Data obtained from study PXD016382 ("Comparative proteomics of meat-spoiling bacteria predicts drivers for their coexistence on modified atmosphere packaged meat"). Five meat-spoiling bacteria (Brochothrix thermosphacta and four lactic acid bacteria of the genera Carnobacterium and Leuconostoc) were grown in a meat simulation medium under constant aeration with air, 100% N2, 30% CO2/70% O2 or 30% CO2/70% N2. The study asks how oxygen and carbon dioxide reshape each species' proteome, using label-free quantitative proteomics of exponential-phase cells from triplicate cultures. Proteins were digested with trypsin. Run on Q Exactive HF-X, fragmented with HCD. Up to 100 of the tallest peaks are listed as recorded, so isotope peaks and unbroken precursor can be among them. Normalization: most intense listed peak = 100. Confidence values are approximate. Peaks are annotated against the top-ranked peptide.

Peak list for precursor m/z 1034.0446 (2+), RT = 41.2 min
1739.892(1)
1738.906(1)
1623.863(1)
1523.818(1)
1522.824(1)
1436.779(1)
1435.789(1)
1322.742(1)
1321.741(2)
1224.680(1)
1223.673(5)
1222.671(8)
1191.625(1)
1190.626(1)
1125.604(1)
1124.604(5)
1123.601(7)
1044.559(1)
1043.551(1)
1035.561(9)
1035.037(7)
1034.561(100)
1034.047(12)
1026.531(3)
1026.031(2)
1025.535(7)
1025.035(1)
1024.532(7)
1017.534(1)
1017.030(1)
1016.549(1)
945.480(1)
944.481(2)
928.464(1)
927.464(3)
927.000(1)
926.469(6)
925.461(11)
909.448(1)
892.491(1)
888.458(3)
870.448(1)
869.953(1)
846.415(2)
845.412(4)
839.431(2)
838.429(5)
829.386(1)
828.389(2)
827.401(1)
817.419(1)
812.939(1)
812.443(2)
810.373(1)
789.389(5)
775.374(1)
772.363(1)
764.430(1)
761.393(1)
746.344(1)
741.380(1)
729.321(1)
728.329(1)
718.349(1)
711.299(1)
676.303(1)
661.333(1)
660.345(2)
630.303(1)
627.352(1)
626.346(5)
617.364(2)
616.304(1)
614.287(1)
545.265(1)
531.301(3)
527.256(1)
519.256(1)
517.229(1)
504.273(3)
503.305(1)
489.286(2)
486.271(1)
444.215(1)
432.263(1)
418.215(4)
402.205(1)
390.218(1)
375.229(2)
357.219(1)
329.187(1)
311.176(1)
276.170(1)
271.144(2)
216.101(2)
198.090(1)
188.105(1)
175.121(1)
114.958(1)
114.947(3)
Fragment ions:
  175.121 y1
  276.170 y2
  432.263 y4
  489.286 y5
  626.346 y6
  741.380 y7
  838.429 y8
  925.461 y9
  1024.532 y10
  1123.601 y11
  1222.671 y12
  1321.741 y13
  1435.789 y14
  1522.824 y15
  1623.863 y16
  812.443 y16++
  1738.906 y17
  869.953 y17++
  216.101 b2
  329.187 b3
  444.215 b4
  545.265 b5
  746.344 b7
  845.412 b8
  944.481 b9
  1043.551 b10
  198.090 b2-H2O
  311.176 b3-H2O
  527.256 b5-H2O
  614.287 b6-H2O
  728.329 b7-H2O
  729.321 b7-NH3
  827.401 b8-H2O
  828.389 b8-NH3
  188.105 a2
  718.349 a7
  817.419 a8
  1034.047 precursor++
  402.205 internal-TSNV
  627.352 y6 isotope
  812.939 y16++ isotope
  829.386 b8-NH3 isotope
  839.431 y8 isotope
  846.415 b8 isotope
  870.448 y17++ isotope
  926.469 y9 isotope
  927.464 y9 2nd isotope
  928.464 y9 3rd isotope
  945.480 b9 isotope
  1025.535 y10 isotope
  1026.531 y10 2nd isotope
  1044.559 b10 isotope
  1124.604 y11 isotope
  1125.604 y11 2nd isotope
  1223.673 y12 isotope
  1224.680 y12 2nd isotope
  1322.742 y13 isotope
  1523.818 y15 isotope
Call: NTIDTSNVVVVSPDHGGVTR
Chance of being right: 99%
Lower-ranked matches: none in contention
Mods: none; Molecular formula: C86H143N27O32; Calculated mass: 2066.0392 Da; Explained intensity: 44%; Cleavages seen: 17 of 19; Protein match: Ribose-phosphate pyrophosphokinase (prs, A0A1D2M0D6); Protein's organism: Brochothrix thermosphacta